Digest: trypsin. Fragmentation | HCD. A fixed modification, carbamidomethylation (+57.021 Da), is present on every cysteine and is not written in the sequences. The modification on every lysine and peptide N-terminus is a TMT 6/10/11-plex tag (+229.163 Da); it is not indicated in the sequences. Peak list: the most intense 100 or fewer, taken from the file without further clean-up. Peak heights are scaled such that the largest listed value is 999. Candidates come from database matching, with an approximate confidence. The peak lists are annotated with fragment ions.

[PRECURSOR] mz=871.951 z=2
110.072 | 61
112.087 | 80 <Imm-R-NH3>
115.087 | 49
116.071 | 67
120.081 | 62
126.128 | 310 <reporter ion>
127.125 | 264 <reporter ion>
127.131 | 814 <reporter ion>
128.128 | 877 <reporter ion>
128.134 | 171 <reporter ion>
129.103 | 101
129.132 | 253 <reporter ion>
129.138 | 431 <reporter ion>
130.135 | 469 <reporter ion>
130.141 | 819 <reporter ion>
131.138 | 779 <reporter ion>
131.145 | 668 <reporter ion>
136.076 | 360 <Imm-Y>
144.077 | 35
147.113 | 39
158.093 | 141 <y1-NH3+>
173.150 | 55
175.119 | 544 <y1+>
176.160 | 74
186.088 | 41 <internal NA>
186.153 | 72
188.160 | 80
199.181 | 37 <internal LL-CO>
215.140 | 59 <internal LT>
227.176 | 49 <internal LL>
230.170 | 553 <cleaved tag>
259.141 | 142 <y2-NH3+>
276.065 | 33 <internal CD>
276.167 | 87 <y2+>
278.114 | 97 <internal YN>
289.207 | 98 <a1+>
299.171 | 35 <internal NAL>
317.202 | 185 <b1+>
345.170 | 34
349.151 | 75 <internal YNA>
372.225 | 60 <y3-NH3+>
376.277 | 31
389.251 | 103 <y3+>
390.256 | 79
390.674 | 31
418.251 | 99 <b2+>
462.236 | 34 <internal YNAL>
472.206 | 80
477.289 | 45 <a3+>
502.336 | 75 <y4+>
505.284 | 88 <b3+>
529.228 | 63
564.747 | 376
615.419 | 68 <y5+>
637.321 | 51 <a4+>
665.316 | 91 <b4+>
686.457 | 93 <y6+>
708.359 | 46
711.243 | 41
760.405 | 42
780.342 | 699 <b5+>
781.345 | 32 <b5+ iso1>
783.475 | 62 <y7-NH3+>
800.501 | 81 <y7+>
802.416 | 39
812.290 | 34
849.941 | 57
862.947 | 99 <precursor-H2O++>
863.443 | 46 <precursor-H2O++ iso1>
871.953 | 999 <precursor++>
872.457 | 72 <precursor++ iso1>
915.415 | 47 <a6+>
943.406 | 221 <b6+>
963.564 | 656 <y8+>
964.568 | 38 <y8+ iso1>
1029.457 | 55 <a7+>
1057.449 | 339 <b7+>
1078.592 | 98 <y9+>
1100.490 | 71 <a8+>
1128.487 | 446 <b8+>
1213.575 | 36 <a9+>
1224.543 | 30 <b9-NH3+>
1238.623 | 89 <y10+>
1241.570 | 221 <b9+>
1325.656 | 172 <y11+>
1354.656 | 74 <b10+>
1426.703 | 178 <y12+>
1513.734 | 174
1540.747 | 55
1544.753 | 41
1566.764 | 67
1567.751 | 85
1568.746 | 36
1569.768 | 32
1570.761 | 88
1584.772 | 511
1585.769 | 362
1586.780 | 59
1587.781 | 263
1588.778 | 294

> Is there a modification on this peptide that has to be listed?
None.

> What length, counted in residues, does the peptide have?
Number of residues: 13.

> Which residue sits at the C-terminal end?
Residue: arginine (R).

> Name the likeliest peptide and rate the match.
1. STSCDYNALLLTR (confidence 0.99)

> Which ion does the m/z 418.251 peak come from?
m/z 418.251 represents b2+, namely the first 2 residues (ST), charge 1+.

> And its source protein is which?
GH04973p (Dmel\CG10194, Q9VIV6), residues 25 to 37.

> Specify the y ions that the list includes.
y1, y2, y3, y4, y5, y6, y7, y8, y9, y10, y11 and y12.

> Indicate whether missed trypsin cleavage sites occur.
It has none.